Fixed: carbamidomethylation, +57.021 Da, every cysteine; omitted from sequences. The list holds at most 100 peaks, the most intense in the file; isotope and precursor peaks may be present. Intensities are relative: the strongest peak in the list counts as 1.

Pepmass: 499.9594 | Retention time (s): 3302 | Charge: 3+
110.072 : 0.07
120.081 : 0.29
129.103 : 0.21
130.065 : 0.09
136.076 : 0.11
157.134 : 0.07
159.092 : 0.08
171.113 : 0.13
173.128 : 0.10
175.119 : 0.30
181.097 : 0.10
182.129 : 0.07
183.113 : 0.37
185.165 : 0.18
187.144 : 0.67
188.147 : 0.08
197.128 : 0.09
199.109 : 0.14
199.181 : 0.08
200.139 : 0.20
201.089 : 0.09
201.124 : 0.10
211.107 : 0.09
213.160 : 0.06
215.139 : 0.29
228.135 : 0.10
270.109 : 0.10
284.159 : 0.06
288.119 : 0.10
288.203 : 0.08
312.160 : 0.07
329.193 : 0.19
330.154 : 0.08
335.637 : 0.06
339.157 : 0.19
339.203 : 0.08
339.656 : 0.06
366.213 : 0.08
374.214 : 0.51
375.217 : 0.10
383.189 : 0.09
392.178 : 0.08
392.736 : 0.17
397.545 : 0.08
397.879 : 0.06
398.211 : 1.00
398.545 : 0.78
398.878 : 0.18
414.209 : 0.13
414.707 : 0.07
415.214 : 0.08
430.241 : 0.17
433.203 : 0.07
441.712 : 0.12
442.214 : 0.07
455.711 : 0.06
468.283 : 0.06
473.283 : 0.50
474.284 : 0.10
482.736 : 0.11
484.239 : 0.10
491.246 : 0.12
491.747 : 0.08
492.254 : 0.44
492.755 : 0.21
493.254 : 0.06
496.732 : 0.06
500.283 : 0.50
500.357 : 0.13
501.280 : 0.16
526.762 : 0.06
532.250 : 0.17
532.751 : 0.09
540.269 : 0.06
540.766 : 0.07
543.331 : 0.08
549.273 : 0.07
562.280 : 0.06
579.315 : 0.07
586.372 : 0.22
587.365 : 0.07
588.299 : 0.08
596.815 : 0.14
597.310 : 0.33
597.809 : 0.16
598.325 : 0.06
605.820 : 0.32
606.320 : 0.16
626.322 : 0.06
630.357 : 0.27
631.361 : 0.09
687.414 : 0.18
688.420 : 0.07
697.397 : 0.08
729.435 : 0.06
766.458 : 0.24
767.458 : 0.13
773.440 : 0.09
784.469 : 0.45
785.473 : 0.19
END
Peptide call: TLAESIVPTIVGAAR
Estimated confidence: 99%
Other candidates: none
Modified residues: none; Elemental formula: C66H116N18O21; Calculated mass: 1496.8562 Da; Mass error: +0.1 ppm; Share of listed intensity explained: 30%; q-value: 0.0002; Protein: Oxidoreductase (FRAAL5403, Q0RES0); Taxon: Frankia alni; Neutral mass: 1496.856 Da
Fragment matches: 187.144 = a2 | 374.214 = y4 | 473.283 = y5 | 784.469 = y8 | 175.119 = y1 | 215.139 = b2 | 766.458 = y8-H2O | 586.372 = y6 | 785.473 = y8 13C | 687.414 = y7 | 392.736 = y8(2+) | 767.458 = y8-H2O 13C | 474.284 = y5 13C | 228.135 = internal-VGA | 484.239 = b5-H2O | 375.217 = y4 13C | 270.109 = internal-AES-H2O | 288.119 = internal-AES | 197.128 = b2-H2O | 188.147 = a2 13C | 688.420 = y7 13C | 468.283 = internal-PTIVG

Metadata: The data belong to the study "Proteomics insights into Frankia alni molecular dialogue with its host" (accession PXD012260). The specimen is from Frankia alni ACN14a. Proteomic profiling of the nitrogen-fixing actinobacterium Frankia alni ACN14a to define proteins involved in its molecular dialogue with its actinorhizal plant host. Recorded for this sample: strain: ACN14a. Digestion protease: trypsin. Mass spectrometer: Q Exactive.